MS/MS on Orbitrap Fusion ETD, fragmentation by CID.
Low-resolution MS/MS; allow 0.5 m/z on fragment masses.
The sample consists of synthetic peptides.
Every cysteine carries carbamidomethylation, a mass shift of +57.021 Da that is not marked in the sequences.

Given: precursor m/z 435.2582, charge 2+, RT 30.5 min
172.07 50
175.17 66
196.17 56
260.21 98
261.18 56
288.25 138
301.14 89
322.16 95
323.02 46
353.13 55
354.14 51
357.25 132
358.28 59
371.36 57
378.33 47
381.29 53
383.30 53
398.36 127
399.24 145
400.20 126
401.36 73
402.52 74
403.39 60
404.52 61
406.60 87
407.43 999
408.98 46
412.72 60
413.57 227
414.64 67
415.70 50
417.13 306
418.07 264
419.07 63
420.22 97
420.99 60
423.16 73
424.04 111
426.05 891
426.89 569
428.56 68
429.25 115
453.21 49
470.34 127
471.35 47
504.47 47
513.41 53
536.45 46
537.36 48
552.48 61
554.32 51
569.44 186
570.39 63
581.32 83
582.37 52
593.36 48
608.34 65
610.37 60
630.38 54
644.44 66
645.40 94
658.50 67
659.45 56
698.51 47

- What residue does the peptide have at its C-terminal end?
  That is lysine (K).

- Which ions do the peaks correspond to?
  426.05: p-H2O++, 569.44: y5, 357.25: y3, 470.34: y4, 400.20: b4, 260.21: y2, 301.14: b3, 570.39: y5 13C, 610.37: b6, 513.41: b5, 172.07: b2, 593.36: b6-NH3, 471.35: y4 13C, 698.51: y6

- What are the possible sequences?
  NGEVLPLK (confidence 99%)

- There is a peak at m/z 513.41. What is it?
  The ion at m/z 513.41 is b5, corresponding to the first 5 residues (NGEVL), charge 1+.

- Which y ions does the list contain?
  y2, y3, y4, y5 and y6.

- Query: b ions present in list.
  b2, b3, b4, b5 and b6.